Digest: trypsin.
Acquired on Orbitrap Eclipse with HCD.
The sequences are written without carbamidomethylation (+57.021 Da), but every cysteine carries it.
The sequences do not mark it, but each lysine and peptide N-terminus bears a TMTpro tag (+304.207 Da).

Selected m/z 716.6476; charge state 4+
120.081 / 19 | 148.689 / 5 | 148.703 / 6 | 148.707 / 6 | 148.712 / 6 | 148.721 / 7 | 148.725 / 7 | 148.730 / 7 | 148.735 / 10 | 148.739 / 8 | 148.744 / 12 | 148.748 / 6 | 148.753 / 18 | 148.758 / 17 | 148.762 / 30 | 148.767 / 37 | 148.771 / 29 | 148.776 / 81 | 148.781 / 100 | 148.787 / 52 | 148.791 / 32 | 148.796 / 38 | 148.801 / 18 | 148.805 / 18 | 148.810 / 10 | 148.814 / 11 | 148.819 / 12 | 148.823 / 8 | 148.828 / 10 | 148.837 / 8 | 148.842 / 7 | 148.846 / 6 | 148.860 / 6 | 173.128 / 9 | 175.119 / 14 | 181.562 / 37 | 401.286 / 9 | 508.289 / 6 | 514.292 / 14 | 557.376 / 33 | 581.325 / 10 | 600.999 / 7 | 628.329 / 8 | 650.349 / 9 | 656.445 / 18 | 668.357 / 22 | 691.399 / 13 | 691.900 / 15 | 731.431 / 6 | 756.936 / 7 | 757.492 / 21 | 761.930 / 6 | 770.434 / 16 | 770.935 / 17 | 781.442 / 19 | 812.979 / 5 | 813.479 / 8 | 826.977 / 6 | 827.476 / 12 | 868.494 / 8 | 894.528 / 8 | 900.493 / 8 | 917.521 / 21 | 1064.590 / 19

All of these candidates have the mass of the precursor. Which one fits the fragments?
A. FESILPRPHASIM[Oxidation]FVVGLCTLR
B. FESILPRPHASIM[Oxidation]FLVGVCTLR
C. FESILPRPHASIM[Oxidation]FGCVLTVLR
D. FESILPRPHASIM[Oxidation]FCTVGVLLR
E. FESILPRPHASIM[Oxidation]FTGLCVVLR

FESILPRPHASIM[Oxidation]FCTVGVLLR, choice D.

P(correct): 99%
Explained peaks:
y5 557.376
b3 668.357
y8 917.521
y7 757.492
b4 781.442
immonium F 120.081
y9 1064.590
y6 656.445
b11 2+ isotope 770.935
b11 2+ 770.434
b9 2+ isotope 691.900
y1 175.119
b9 2+ 691.399
b12 2+ isotope 827.476
b2 581.325
y3 401.286
b3-H2O 650.349
b13 2+ 900.493
b5 894.528
b12 2+ 826.977